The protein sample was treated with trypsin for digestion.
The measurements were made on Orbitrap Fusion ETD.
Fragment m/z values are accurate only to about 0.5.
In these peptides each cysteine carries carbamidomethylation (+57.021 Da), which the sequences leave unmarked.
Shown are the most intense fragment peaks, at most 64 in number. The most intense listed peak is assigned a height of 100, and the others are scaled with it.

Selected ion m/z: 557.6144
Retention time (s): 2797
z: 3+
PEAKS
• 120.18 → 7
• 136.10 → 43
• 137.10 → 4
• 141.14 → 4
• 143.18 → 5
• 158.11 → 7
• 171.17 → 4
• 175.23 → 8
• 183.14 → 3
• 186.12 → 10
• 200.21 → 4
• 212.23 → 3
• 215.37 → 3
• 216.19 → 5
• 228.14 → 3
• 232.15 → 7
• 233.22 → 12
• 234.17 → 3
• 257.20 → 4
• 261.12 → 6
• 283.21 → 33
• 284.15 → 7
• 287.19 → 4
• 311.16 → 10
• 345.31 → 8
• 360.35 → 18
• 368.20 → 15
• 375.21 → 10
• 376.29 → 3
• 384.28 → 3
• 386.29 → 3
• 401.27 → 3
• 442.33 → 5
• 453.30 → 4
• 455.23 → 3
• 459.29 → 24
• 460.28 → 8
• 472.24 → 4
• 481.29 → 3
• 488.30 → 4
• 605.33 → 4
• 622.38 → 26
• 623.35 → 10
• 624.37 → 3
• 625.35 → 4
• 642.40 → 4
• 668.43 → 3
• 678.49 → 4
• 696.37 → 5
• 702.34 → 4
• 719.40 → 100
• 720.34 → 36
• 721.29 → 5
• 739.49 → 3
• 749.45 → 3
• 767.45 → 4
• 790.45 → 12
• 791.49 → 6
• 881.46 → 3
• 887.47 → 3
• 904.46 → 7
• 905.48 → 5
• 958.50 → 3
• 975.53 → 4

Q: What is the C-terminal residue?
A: Arginine, i.e. R.

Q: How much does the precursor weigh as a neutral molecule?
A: Using (m/z − 1.00728) × 3, the mass is 1669.821 Da.

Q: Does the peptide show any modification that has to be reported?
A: No, none.

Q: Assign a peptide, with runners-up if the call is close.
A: YFGLSGSANAPFNLGR (85%); or YFGLSGASNAPFNLGR (15%)

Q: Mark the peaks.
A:
- 120.18: Imm-F
- 136.10: Imm-Y
- 158.11: y1-NH3
- 175.23: y1
- 232.15: y2
- 283.21: a2
- 311.16: b2
- 345.31: y3
- 368.20: b3
- 459.29: y4
- 460.28: y4 13C
- 481.29: b4
- 625.35: b6

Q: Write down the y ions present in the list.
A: y1, y2, y3 and y4.

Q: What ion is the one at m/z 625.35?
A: The peak at m/z 625.35 is the ion b6, which here means the first 6 residues (YFGLSG), charge 1+.

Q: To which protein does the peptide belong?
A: Pregnancy-associated plasma protein-A (SAMN02927916_2599, A0ABY0LUV4, Flavobacterium anhuiense), residues 210 to 225; the same sequence is also encoded elsewhere (other genes: 2).